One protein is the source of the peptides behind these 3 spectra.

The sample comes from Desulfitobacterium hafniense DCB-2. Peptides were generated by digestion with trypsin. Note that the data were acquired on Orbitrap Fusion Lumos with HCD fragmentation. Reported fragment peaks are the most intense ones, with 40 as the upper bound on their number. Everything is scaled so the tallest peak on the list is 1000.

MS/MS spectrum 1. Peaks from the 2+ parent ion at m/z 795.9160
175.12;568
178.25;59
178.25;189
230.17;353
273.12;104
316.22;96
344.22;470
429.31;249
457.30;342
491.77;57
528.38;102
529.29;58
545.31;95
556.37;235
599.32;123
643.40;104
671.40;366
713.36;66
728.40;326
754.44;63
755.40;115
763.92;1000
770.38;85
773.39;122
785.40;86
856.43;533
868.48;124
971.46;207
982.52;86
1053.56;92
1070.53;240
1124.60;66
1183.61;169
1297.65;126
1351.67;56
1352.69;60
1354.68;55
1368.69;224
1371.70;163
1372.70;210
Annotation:
- y1, 175.12
- intact tag, 230.17
- y2-NH3, 273.12
- a1, 316.22
- b1, 344.22
- a2, 429.31
- b2, 457.30
- a3, 528.38
- y5, 545.31
- b3, 556.37
- a4, 643.40
- b4, 671.40
- b5-CH4SO, 754.44
- precursor-CH4SO++, 763.92
- y7, 773.39
- y8-CH4SO, 856.43
- b6-CH4SO, 868.48
- y9-CH4SO, 971.46
- b7-CH4SO, 982.52
- b8-CH4SO, 1053.56
- y10-CH4SO, 1070.53
- b9-CH4SO, 1124.60
- y11-CH4SO, 1183.61
Candidate peptides:
#1 [TMT6plex]-NIVDM[Oxidation]NNAAIDR	99%

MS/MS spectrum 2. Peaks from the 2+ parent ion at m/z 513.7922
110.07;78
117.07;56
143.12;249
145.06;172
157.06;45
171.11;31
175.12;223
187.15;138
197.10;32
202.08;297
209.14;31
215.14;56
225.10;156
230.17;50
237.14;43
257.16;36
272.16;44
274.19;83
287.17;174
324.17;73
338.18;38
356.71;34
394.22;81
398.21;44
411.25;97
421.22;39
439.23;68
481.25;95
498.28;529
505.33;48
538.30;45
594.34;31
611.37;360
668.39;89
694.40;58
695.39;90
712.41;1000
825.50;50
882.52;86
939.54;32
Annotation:
- Imm-H, 110.07
- a2, 117.07
- GI-CO internal, 143.12
- b2, 145.06
- GI internal, 171.11
- y1, 175.12
- IT-CO internal, 187.15
- SH-CO internal, 197.10
- b3, 202.08
- HV-CO internal, 209.14
- IT internal, 215.14
- SH internal, 225.10
- HV internal, 237.14
- y2-NH3, 257.16
- GIT internal, 272.16
- y2, 274.19
- SHV internal, 324.17
- ISH internal, 338.18
- y6++, 356.71
- y3-NH3, 394.22
- b5-H2O, 398.21
- y3, 411.25
- TISH internal, 439.23
- y4-NH3, 481.25
- y4, 498.28
- y5-NH3, 594.34
- y5, 611.37
- y6-H2O, 694.40
- y6-NH3, 695.39
- y6, 712.41
- y7, 825.50
- y8, 882.52
- y9, 939.54
Candidate peptides:
#1 SGGITISHVR	99%

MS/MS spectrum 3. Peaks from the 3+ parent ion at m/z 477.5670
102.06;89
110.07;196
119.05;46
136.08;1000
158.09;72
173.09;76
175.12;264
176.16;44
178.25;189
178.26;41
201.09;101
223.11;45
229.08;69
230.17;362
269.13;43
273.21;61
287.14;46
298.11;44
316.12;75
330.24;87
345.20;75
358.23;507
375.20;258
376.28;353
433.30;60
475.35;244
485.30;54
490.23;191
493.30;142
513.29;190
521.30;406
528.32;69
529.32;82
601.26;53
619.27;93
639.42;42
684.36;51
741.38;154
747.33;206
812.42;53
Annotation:
- Imm-E, 102.06
- Imm-Y, 136.08
- y1-NH3, 158.09
- AE-CO internal, 173.09
- y1, 175.12
- AE internal, 201.09
- intact tag, 230.17
- y2-NH3, 287.14
- AED-H2O internal, 298.11
- AED internal, 316.12
- a1, 330.24
- b1, 358.23
- y3, 375.20
- y4, 490.23
- a2, 493.30
- b2, 521.30
- y5-H2O, 601.26
- y5, 619.27
- b3, 684.36
- b4, 741.38
- y7, 747.33
- b5, 812.42
Candidate peptides:
#1 [TMT6plex]-QYYGAEDAER	99%

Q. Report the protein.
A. Pyruvate:ferredoxin oxidoreductase (Dhaf_0054, B8FY18).

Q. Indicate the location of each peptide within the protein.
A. QYYGAEDAER (261-270), SGGITISHVR (458-467), NIVDMNNAAIDR (594-605).

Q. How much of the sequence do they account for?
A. The peptides cover 32 of the 1176 residues, i.e. 3%.